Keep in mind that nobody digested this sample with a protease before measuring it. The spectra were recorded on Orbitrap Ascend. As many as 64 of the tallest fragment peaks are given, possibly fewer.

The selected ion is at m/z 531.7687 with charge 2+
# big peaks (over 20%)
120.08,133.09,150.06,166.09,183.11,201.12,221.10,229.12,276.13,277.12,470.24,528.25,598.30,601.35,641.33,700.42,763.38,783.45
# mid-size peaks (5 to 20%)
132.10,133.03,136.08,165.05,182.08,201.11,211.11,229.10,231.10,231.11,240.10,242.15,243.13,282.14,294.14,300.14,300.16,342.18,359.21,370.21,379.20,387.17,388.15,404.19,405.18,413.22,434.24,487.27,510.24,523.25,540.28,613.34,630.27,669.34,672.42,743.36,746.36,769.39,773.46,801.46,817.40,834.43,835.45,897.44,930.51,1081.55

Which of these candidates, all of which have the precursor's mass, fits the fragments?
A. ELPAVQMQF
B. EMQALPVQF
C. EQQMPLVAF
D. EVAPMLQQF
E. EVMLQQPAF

Answer: D

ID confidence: firm
Peak identities: 120.08 = Imm-F | 166.09 = y1 | 201.11 = internal PM-28 | 201.12 = a2 | 211.11 = b2-18 | 229.10 = internal PM | 229.12 = b2 | 242.15 = internal LQ | 276.13 = y2-18 | 277.12 = y2-17 | 282.14 = b3-18 | 294.14 = y2 | 300.14 = internal APM | 300.16 = b3 | 342.18 = internal PML | 370.21 = internal LQQ | 379.20 = b4-18 | 404.19 = y3-18 | 405.18 = y3-17 | 413.22 = internal APML | 470.24 = internal PMLQ | 510.24 = b5-18 | 523.25 = parent-17^2+ | 528.25 = b5 | 598.30 = internal PMLQQ | 613.34 = a6 | 641.33 = b6 | 746.36 = y6-17 | 763.38 = y6 | 769.39 = b7 | 817.40 = y7-17 | 834.43 = y7 | 897.44 = b8